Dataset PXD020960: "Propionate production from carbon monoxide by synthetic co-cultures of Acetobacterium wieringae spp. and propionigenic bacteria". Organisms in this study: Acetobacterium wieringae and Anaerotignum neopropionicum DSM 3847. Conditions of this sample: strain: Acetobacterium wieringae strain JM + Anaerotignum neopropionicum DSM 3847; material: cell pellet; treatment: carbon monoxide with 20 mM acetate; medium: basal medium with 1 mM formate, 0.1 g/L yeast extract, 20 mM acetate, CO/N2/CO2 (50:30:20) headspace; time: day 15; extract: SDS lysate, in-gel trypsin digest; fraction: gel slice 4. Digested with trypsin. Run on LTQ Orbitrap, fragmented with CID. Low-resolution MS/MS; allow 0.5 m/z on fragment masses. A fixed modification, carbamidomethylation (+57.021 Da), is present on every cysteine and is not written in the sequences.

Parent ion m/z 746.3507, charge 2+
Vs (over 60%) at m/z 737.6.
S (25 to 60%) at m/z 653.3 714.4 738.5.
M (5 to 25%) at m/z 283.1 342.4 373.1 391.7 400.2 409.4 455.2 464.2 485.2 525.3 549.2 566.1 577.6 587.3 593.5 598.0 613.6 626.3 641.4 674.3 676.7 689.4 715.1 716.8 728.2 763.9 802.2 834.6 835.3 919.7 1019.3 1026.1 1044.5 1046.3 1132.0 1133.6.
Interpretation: M[+15.9949]PDLNAASVEAAMR (high)
Modifications: oxidation on M1 | Chemical formula: C60H102N18O22S2 | Theoretical neutral mass: 1490.6857 Da | Error: +0.7 ppm | Explained intensity: 31%
Assignments: b3-H2O at 342.4, y7-H2O^2 at 373.1, y5 at 577.6, b5 at 587.3, b6-NH3 at 641.4, y6 at 676.7, precursor-H2O^2 at 737.6, y8 at 834.6, b10 at 1044.5